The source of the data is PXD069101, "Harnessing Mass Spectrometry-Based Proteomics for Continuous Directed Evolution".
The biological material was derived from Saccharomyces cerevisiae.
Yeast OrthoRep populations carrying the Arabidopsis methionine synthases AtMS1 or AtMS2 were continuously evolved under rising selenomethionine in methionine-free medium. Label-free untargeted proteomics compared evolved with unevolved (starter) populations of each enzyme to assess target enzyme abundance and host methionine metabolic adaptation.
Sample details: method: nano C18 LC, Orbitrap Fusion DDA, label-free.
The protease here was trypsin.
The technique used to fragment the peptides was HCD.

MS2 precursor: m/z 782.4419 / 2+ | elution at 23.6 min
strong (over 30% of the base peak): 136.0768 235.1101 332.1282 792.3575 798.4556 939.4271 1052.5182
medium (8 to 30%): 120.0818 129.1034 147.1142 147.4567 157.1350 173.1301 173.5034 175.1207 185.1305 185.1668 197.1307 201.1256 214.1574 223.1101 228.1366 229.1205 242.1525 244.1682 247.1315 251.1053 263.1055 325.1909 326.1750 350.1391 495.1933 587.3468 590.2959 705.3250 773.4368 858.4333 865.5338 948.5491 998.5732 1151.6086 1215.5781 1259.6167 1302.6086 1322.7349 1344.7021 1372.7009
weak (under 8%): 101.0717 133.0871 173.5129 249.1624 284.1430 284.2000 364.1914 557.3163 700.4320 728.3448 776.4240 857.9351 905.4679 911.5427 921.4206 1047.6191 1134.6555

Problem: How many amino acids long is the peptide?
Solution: Length: 14 residues.

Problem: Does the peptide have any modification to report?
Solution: The answer is no.

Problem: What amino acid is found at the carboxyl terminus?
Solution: Lysine, K.

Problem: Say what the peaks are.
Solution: {"147.1142": "y1 +K", "587.3468": "y5", "700.4320": "y6 +L", "948.5491": "y8 +TF", "1047.6191": "y9 +V", "1134.6555": "y10 +S", "1322.7349": "y12 +TS", "242.1525": "b2 +QI", "129.1034": "y1-H2O", "325.1909": "b3-H2O", "326.1750": "b3-NH3", "101.0717": "a1", "214.1574": "a2", "773.4368": "prec-H2O++", "120.0818": "imm(F)"}

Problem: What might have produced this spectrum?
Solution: QITSSVTFLPELTK
Certainty: 0.99

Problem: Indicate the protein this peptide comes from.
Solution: Mitotic spindle checkpoint component MAD2 (MAD2, P40958), residues 127 to 140.